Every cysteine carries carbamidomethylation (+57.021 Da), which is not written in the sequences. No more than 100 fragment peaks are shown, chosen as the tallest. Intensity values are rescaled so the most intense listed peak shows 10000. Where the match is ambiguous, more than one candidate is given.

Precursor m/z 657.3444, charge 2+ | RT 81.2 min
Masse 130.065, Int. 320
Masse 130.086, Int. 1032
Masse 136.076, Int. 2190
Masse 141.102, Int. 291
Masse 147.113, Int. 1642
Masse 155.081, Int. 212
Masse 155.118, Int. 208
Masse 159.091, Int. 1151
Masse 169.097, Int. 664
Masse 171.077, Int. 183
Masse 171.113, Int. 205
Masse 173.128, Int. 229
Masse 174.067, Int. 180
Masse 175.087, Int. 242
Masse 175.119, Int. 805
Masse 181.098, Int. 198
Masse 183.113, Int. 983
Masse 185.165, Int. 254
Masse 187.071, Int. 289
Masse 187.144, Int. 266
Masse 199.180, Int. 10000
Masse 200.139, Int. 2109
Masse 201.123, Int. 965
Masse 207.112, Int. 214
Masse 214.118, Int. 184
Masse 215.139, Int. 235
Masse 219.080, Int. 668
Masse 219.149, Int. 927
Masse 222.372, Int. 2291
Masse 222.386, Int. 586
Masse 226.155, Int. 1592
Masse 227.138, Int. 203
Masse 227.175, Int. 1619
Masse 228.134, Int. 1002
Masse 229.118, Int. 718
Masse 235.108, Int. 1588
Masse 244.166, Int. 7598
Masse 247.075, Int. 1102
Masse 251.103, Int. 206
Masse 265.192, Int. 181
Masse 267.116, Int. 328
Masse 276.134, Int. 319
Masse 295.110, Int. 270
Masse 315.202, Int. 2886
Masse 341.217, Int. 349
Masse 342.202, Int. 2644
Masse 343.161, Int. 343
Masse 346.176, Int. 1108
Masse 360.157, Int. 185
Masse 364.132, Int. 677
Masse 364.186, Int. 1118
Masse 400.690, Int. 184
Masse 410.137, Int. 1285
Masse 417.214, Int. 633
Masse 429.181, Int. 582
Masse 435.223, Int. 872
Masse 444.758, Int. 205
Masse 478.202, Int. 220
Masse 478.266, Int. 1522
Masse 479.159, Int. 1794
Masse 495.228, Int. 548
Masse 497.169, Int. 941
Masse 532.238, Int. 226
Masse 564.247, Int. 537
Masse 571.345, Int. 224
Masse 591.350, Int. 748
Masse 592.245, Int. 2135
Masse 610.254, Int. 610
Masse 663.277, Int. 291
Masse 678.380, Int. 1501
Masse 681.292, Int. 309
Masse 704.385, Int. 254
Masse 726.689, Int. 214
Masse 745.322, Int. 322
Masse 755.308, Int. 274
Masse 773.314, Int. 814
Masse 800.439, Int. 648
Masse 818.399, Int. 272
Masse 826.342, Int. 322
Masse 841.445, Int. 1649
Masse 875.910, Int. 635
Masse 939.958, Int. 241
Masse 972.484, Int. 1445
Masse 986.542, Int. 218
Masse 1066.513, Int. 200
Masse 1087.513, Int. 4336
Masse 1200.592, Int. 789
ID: IIDMYSLYAPK
Assignment confidence: very strong
PTMs: none
Chemical formula: C62H96N12O17S
Calculated monoisotopic mass: 1312.6737 Da
Mass error: +0.4 ppm
Species: Cajanus cajan
Measured neutral mass: 1312.674 Da
Order taken from the database: none
Ions assigned:
mz,ion
130.086,y1-NH3
136.076,Imm-Y
141.102,internal-AP-CO
147.113,y1
169.097,internal-AP
173.128,internal-SL-CO
183.113,internal-SL-H2O
199.180,a2
201.123,internal-SL
207.112,internal-YA-CO
219.080,internal-DM-CO
226.155,y2-H2O
227.138,y2-NH3
227.175,b2
229.118,internal-ID
235.108,internal-YA
244.166,y2
247.075,internal-DM
251.103,internal-YS
267.116,internal-MY-CO
295.110,internal-MY
315.202,y3
342.202,b3
346.176,internal-YSL-H2O
360.157,internal-IDM
364.186,internal-YSL
410.137,internal-DMY
435.223,internal-SLYA
478.266,y4
495.228,internal-MYSL
497.169,internal-DMYS
591.350,y5
678.380,y6
841.445,y7
972.484,y8
1087.513,y9
1200.592,y10

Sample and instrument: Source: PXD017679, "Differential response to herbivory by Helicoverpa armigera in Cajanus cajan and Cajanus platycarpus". Sample species: Cajanus cajan. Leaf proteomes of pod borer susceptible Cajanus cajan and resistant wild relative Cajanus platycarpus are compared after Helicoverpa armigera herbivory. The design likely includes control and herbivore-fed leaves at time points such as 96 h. Leaf protein extraction, FASP digestion with trypsin, C18 stage-tip cleanup, LC-MS/MS on Q Exactive HF. Sample details: material: leaf. Cleaved with trypsin. Data were collected on Q Exactive HF.